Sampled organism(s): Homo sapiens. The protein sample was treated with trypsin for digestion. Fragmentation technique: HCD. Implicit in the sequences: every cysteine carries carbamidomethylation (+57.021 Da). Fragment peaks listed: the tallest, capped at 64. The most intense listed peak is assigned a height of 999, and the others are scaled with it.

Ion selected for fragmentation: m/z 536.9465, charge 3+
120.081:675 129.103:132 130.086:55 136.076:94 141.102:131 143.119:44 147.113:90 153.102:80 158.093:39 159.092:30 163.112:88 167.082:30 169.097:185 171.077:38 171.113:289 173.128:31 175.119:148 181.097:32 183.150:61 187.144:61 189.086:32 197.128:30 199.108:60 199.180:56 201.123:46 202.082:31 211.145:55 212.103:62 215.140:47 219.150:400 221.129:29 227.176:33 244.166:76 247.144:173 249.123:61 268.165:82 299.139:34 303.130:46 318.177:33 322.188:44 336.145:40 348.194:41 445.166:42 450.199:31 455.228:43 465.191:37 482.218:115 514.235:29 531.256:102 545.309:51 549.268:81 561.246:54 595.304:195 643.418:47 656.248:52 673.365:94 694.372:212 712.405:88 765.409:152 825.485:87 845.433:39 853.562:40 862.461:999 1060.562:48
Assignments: 175.119 is y1 +R, 322.188 is y2 +F, 482.218 is y3 +C, 595.304 is y4 +L, 694.372 is y5 +V, 765.409 is y6 +A, 862.461 is y7 +P, 1060.562 is y9 +PT, 247.144 is b2 +VF, 348.194 is b3 +T, 549.268 is b5 +SN, 158.093 is y1-NH3, 465.191 is y3-NH3, 845.433 is y7-NH3, 531.256 is b5-H2O, 219.150 is a2, 141.102 is PA-CO internal, 143.119 is AV-CO internal, 169.097 is PA internal, 171.077 is TS-H2O internal, 171.113 is AV internal, 181.097 is PT-H2O internal, 189.086 is TS internal, 199.108 is PT internal, 202.082 is SN internal, 212.103 is NP internal, 221.129 is FT-CO internal, 249.123 is FT internal, 268.165 is PAV internal, 303.130 is TSN internal, 450.199 is FTSN internal, 120.081 is imm(F)
Candidate: VFTSNPTPAVLCFR
Estimated confidence: almost certain
Modifications: only the fixed ones
Elemental formula: C73H113N19O20S
Calculated monoisotopic mass: 1607.8130 Da
Matched intensity: 72%
From protein: F-BAR domain only protein 2 (FCHO2, Q0JRZ9)
Protein positions: 584-597
Observed mass: 1607.818 Da
Residues whose order the peaks leave open: V1-F2, S4-N5, P6-T7